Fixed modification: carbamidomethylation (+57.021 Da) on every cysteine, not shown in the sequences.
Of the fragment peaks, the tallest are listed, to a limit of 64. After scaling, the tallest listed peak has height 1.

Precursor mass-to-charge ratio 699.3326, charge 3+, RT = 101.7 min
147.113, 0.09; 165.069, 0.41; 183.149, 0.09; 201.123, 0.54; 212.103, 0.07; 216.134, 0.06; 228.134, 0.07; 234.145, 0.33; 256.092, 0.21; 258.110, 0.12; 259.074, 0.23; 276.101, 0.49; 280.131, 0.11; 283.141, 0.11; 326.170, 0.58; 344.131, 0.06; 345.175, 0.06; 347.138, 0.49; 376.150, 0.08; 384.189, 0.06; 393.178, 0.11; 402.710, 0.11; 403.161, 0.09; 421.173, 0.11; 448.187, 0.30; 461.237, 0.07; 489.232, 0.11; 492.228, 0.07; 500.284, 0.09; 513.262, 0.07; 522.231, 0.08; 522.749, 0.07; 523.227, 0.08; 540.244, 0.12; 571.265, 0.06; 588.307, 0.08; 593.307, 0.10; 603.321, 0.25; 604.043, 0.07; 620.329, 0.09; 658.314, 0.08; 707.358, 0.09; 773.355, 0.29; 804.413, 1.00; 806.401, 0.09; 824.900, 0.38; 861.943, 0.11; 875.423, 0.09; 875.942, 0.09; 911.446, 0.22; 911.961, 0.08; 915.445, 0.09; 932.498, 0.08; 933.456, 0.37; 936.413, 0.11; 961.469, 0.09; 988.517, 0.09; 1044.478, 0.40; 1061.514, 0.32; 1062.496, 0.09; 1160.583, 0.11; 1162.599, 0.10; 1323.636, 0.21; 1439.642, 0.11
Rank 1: M(+15.99)QATPLDYVQEPSKEESK (near certain, 99%)
Formula: C89H142N22O34S; Matched intensity: 64%; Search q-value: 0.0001; Species: Helicobacter pylori; Neutral mass: 2094.976 Da
Labelled peaks: 804.41 y7, 326.17 internal PLD, 347.14 b3, 276.10 b2, 1044.48 y9-NH3, 824.90 y14^2, 933.46 y8, 234.15 y2, 1061.51 y9, 448.19 b4, 773.36 b7, 259.07 b2-NH3, 1323.64 y11, 258.11 internal QE, 1160.58 y10, 489.23 internal PLDY, 936.41 b8, 283.14 b3-CH4SO, 402.71 y7^2, 620.33 y5, 915.45 y8-H2O, 875.42 y15^2, 707.36 y6, 147.11 y1, 658.31 b6, 588.31 internal PLDYV, 492.23 y4, 228.13 internal VQ, 212.10 b2-CH4SO, 522.75 y9-NH3^2, 216.13 y2-H2O, 345.18 y3-H2O, 384.19 b4-CH4SO

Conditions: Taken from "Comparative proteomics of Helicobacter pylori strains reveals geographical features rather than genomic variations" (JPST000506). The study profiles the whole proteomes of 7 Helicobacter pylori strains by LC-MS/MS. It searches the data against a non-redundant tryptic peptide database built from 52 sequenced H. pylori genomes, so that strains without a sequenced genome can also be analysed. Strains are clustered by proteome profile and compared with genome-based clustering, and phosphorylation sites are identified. Experimental condition: organism: Helicobacter pylori. Cleavage enzyme: trypsin.